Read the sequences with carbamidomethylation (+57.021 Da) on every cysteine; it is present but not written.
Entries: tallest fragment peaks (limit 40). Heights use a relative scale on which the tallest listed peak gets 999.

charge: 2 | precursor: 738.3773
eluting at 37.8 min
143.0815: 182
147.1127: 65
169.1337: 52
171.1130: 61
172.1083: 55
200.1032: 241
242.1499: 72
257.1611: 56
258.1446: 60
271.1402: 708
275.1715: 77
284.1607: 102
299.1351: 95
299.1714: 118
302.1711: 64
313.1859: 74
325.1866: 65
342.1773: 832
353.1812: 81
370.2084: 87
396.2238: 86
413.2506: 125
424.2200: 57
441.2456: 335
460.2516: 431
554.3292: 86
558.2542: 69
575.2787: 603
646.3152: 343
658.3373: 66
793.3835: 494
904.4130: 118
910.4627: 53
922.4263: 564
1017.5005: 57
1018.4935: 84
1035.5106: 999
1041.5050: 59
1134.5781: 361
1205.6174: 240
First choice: AAQAVLEFAN(deam)GQQK (confidence 0.99)
Modifications: deamidation on N10; Elemental formula: C64H102N18O22; Error: -1.1 ppm; Explained intensity: 90%; Bond coverage: 11 of 13; Protein match: Lipid-A-disaccharide synthase (lpxB, Q57310); Location: 378-391; Organism: Synechocystis sp.; Observed mass: 1474.740 Da; Stretches of unproven order: G11-Q12
Fragment matches: {"1035.5106": "y_9", "342.1773": "b_4", "271.1402": "b_3", "575.2787": "y_5", "922.4263": "y_8", "793.3835": "y_7", "460.2516": "y_4", "1134.5781": "y_10", "646.3152": "y_6", "441.2456": "b_5", "200.1032": "internal AQ", "1205.6174": "y_11", "143.0815": "b_2", "413.2506": "a_5", "904.4130": "y_8-H2O", "299.1714": "internal QAV", "370.2084": "internal AQAV", "554.3292": "b_6", "1018.4935": "y_9-NH3", "275.1715": "y_2", "558.2542": "y_5-NH3", "658.3373": "y_12-H2O++", "147.1127": "y_1", "171.1130": "internal AV", "258.1446": "y_2-NH3", "1017.5005": "y_9-H2O", "424.2200": "b_5-NH3", "257.1611": "y_2-H2O", "172.1083": "internal AQ-CO"}

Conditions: Biological source: Synechocystis sp. PCC 6803 substr. GT-I. Sample conditions: strain: PCC 6803 substrain GT-I; material: cells; medium: BG-11; setting: turbidostat photobioreactor, artificial day-night light regime, 7% CO2. The digestion used trypsin. The measurements used Q Exactive HF as the mass spectrometer and HCD for fragmentation.